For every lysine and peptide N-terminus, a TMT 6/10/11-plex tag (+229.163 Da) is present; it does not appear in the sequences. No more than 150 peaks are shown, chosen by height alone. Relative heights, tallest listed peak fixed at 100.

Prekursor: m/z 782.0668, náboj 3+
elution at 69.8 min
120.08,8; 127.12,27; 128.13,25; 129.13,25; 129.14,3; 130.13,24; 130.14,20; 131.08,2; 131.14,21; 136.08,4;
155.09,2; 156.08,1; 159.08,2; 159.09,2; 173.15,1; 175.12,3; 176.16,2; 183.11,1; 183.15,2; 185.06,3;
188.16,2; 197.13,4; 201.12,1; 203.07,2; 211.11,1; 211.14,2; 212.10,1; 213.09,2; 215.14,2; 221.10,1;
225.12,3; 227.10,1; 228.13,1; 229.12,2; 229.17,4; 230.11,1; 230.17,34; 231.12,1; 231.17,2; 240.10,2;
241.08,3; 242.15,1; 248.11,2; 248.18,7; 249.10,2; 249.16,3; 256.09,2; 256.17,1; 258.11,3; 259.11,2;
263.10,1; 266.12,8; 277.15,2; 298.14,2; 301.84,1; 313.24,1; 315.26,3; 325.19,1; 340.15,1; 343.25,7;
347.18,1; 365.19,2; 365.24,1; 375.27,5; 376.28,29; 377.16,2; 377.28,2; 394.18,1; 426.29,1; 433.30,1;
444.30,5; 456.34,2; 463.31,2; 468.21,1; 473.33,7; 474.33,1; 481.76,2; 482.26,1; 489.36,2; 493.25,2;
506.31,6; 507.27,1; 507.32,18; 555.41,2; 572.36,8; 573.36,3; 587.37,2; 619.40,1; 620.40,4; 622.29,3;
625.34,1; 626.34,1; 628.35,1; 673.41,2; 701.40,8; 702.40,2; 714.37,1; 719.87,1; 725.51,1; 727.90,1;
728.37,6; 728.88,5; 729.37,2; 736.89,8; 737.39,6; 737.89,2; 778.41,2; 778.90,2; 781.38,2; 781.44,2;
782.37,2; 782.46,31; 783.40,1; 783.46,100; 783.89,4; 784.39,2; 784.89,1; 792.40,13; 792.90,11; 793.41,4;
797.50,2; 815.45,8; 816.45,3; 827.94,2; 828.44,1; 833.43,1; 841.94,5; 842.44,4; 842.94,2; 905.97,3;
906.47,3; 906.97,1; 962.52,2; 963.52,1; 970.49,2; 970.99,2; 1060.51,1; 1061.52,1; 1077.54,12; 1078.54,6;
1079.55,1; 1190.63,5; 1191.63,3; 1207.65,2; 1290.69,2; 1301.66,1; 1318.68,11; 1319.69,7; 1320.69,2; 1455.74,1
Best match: LTQENFDLQHQVQELDSA
Reliability: 0.90
Mass error: +10.2 ppm | Explained intensity: 50% | Bonds covered: 13 of 17 | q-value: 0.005 | Protein match: Paramyosin (A0A286QYA2) | Location: 202-219 | Order taken from the database: F6-D7, L15-A18
Peak annotations:
m/z 230.17: whole tag
m/z 127.12: reporter ion
m/z 128.13: reporter ion
m/z 129.13: reporter ion
m/z 130.13: reporter ion
m/z 131.14: reporter ion
m/z 130.14: reporter ion
m/z 792.40: b11^2
m/z 1077.54: b7
m/z 1318.68: b9
m/z 792.90: b11^2 iso1
m/z 572.36: b3
m/z 815.45: b5
m/z 701.40: b4
m/z 120.08: imm(F)
m/z 343.25: b1
m/z 1319.69: b9 iso1
m/z 1078.54: b7 iso1
m/z 728.37: b10^2
m/z 728.88: b10^2 iso1
m/z 841.94: b12^2
m/z 444.30: b2
m/z 1190.63: b8
m/z 842.44: b12^2 iso1
m/z 793.41: b11^2 iso2
m/z 783.89: b11-17^2
m/z 906.47: b13^2 iso1
m/z 816.45: b5 iso1
m/z 1191.63: b8 iso1
m/z 129.14: reporter ion
m/z 905.97: b13^2
m/z 315.26: a1
m/z 573.36: b3 iso1
m/z 784.39: b11-17^2 iso1
m/z 702.40: b4 iso1
m/z 159.08: y2-18
m/z 231.17: whole tag iso1
m/z 842.94: b12^2 iso2
m/z 970.49: b14^2
m/z 365.19: internal-HQV
m/z 673.41: a4
m/z 1290.69: a9
m/z 970.99: b14^2 iso1
m/z 493.25: internal-QHQV
m/z 729.37: b10^2 iso2
m/z 1320.69: b9 iso2
m/z 426.29: b2-18
m/z 1079.55: b7 iso2
m/z 394.18: internal-QHQ
m/z 833.43: b12-17^2
m/z 906.97: b13^2 iso2
m/z 507.27: internal-LQHQ
m/z 1060.51: b7-17
m/z 1301.66: b9-17
m/z 1061.52: b7-17 iso1
m/z 784.89: b11-17^2 iso2
m/z 719.87: b10-17^2
m/z 1455.74: b10

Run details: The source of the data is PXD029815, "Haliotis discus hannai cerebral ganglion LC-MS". The sample material stems from Haliotis discus hannai. The digesting enzyme was trypsin. For these measurements the instrument was LTQ FT and fragmentation was done by HCD.